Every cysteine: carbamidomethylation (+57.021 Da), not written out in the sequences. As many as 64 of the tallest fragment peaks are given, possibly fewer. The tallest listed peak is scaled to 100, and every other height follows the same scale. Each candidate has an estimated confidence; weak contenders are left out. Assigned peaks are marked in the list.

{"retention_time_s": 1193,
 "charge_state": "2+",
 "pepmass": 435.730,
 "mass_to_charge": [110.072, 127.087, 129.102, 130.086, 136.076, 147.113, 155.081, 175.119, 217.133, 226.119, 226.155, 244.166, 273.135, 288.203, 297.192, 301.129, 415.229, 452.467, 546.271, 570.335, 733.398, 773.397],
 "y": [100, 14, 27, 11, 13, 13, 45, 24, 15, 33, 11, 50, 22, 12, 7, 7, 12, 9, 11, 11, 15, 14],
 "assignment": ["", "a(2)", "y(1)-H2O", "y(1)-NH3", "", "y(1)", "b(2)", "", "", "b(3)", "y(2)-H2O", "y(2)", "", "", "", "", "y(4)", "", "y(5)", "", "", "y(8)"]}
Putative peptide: PGAVMGNPK 99%
Mods: none | Elemental formula: C37H63N11O11S | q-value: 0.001 | Protein match: Hemoglobin subunit beta (HBB, P02062) | Neutral mass: 869.445 Da | Specificity: one end was not made by the enzyme | Stretches of unproven order: G6-N7

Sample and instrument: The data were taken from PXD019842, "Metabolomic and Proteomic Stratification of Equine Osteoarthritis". Sample from Equus caballus. Recorded for this sample: material: synovial fluid; extract: native (no depletion). Digestion protease: trypsin. Run on Q Exactive.